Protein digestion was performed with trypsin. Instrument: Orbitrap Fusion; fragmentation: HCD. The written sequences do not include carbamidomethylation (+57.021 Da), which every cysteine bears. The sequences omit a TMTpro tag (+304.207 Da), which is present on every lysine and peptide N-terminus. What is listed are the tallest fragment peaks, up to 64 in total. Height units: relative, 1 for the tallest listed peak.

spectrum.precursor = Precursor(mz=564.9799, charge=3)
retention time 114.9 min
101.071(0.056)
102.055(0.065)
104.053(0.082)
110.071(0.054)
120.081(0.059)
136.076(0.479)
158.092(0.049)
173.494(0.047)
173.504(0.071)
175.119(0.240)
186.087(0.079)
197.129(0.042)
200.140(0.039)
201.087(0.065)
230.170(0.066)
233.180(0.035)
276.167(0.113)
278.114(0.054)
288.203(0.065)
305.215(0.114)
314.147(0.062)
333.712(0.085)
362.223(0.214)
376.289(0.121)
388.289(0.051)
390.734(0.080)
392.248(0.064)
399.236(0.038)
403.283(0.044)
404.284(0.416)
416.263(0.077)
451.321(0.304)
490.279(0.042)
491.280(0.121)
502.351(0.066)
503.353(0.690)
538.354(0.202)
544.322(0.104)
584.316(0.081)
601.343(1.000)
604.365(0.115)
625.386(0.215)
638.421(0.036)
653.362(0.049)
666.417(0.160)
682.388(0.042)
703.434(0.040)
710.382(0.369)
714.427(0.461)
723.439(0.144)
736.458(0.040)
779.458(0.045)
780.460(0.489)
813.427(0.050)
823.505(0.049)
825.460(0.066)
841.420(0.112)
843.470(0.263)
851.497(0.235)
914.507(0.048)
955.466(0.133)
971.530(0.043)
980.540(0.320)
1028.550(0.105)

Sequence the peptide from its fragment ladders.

Neutral mass 1691.918 Da (precursor m/z 564.9799, 3+).

y-ion ladder, read starting at the C-terminus, from H2O plus a proton (19.018):
y1 451.321: +432.303 = K(+304.21)
y2 538.354: +87.033 = S
y3 625.386: +87.032 = S
Step from the final y ion to the whole peptide (MH+): 1067.54 = an open gap

The b ladder begins at 1.007 (a proton) and is read from the N-terminus:
b1 392.248: +391.241 = S with the terminal +304.21
b(n) 653.362: +261.114 = maybe F + N; order not shown
b(n) 710.382: +57.020 = G
b(n) 841.420: +131.038 = M
b(n) 955.466: +114.046 = N

From b 955.466, y 625.386 and the neutral mass: 113.08 = L/I

Sequence with mass gaps: S<gap 261.114>GMNLSSK. Any L could be I.

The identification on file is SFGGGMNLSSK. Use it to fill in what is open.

261.114: FGG, 261.111 by calculation
Total: 1691.916 Da calculated, 1691.918 Da from the precursor.

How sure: almost certain, 99%
Explained peaks: {"104.053": "Imm-M", "120.081": "Imm-F", "305.215": "intact tag", "392.248": "b1+", "451.321": "y1+", "538.354": "y2+", "625.386": "y3+", "653.362": "b4+", "682.388": "a5+", "710.382": "b5+", "813.427": "a6+", "841.420": "b6+", "955.466": "b7+"}